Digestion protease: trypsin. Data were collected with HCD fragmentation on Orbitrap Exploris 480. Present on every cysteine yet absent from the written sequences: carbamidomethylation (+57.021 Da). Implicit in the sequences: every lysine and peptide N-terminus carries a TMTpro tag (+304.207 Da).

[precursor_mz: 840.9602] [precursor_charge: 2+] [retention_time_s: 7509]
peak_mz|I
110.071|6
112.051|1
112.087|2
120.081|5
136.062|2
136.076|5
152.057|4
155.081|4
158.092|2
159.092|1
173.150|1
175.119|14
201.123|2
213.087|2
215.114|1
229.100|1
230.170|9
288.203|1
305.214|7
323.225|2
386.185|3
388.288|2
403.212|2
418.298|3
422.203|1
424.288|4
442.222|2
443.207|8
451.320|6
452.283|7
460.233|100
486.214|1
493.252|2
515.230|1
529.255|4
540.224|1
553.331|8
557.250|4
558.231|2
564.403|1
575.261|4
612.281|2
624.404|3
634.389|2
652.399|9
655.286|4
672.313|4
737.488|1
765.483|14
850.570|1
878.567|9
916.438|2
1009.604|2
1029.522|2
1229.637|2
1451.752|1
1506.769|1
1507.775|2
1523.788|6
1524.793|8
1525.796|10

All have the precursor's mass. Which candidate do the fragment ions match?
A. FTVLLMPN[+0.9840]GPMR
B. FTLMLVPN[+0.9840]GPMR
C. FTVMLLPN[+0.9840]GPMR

A. b and y ions that find a matching peak: 14 for A, 9 for B and 11 for C.

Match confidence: firm
Fragment matches: imm(R-NH3) = 112.087, imm(F) = 120.081, int GP = 155.081, y1-NH3 = 158.092, y1 = 175.119, int TV = 201.123, int PN[+0.9840] = 213.087, int MP = 229.100, cleaved tag = 305.214, y3-NH3 = 386.185, y3 = 403.212, a1 = 424.288, y4-H2O = 442.222, y4-NH3 = 443.207, b1 = 452.283, y4 = 460.233, b2 = 553.331, y5-NH3 = 558.231, y5 = 575.261, a3 = 624.404, b3-H2O = 634.389, b3 = 652.399, y6-NH3 = 655.286, y6 = 672.313, a4 = 737.488, b4 = 765.483, a5 = 850.570, b5 = 878.567, y8 = 916.438, b6 = 1009.604, y9 = 1029.522, y11 = 1229.637